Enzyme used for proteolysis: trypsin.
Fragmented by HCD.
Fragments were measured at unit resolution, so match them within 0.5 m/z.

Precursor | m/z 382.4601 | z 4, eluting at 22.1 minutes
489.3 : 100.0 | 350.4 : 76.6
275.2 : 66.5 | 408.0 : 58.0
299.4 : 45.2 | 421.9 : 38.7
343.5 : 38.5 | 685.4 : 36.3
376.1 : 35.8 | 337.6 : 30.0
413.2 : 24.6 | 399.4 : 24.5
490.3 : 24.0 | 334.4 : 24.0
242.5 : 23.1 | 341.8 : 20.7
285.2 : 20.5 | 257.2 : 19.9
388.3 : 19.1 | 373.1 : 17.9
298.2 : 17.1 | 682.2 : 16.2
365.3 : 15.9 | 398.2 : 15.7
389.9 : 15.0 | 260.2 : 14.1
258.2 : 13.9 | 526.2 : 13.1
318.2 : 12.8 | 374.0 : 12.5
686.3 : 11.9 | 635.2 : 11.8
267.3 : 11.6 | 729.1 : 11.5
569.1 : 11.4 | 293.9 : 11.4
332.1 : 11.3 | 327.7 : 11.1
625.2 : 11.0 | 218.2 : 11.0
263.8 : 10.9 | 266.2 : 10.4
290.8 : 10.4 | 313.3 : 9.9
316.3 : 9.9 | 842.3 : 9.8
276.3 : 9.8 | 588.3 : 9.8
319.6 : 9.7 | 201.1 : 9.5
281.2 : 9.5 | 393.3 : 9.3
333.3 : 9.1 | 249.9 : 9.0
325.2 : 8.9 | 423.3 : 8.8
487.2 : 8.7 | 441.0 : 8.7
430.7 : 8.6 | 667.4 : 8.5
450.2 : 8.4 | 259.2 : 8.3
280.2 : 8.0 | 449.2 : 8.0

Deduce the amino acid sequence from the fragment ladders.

The precursor m/z of 382.4601 at charge 4+ translates to a neutral mass of 1525.811 Da.

y series (read from the C-terminus; start 19.018, water plus a proton):
y2 275.2: +256.2 = possibly K/Q + K/Q
y3 388.3: +113.1 = L/I
y4 489.3: +101.0 = T
y5 588.3: +99.0 = V
y6 685.4: +97.1 = P
Mass difference, last y ion to MH+: 841.4 = an unassigned stretch

b ions in order from the N-terminus, measured from a proton (1.007):
b 398.2: +397.2 = an unassigned stretch
b 526.2: +128.0 = K/Q
b 625.2: +99.0 = V
b 682.2: +57.0 = G
b 842.3: +160.1 = C(+57.02)

Putting the steps together: [397.2](K/Q)VGC(+57.02)PVTL[256.2]. This is not a full sequence. Mass does not tell L from I, so L stands for either.

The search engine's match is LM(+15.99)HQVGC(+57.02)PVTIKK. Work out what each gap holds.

397.2 = LM(+15.99)H (calculated 397.178)
256.2 = KK (calculated 256.190)
Total: 1525.811 Da calculated, 1525.811 Da from the precursor.

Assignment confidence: 99%
Peak assignments:
- y2, 275.2
- y3, 388.3
- y4, 489.3
- y5, 588.3
- y6, 685.4
- y6²⁺, 343.5
- y7²⁺, 423.3
- b3, 398.2
- b4, 526.2
- b4²⁺, 263.8
- b5, 625.2
- b5²⁺, 313.3
- b6, 682.2
- b6²⁺, 341.8
- b7, 842.3
- b7²⁺, 421.9
- y2-H2O, 257.2
- y4 M+1, 490.3
- y6 M+1, 686.3